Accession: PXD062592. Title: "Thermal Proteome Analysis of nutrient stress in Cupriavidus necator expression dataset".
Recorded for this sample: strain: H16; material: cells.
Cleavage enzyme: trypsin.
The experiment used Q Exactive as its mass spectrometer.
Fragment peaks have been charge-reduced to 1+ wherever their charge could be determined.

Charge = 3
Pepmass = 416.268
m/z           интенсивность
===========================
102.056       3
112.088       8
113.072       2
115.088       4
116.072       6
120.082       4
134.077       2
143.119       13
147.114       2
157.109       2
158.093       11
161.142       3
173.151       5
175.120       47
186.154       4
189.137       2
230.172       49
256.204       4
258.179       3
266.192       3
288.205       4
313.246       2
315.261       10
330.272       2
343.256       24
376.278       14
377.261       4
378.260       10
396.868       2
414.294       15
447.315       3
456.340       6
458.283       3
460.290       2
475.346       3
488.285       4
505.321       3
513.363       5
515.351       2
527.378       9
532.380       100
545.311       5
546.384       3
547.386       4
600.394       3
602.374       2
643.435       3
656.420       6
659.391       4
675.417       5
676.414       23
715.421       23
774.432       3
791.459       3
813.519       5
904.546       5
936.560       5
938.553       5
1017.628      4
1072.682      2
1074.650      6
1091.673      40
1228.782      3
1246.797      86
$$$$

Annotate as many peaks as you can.
immonium R-NH3 112.088; y1-H2O 157.109; y1-NH3 158.093; y1 175.120; whole tag 230.172; y2-NH3 2+ 258.179; a1 315.261; b1 343.256; b2 456.340; b3 513.363; y2-NH3 515.351; y2 532.380; b4 600.394; b5 715.421; y5-NH3 774.432; y5 791.459; y6 904.546; b6 1072.682; prec 1246.797

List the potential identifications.
(tmt)-LIGSDK(tmt)R (prob. 0.99)

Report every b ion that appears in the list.
b1, b2, b3, b4, b5 and b6.

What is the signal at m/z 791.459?
The ion observed at m/z 791.459 is y5. It represents the last 5 residues (GSDKR), charge 1+.

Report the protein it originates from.
Probable periplasmic serine endoprotease DegP-like (H16_A2560, Q0K8M8), residues 149 to 155.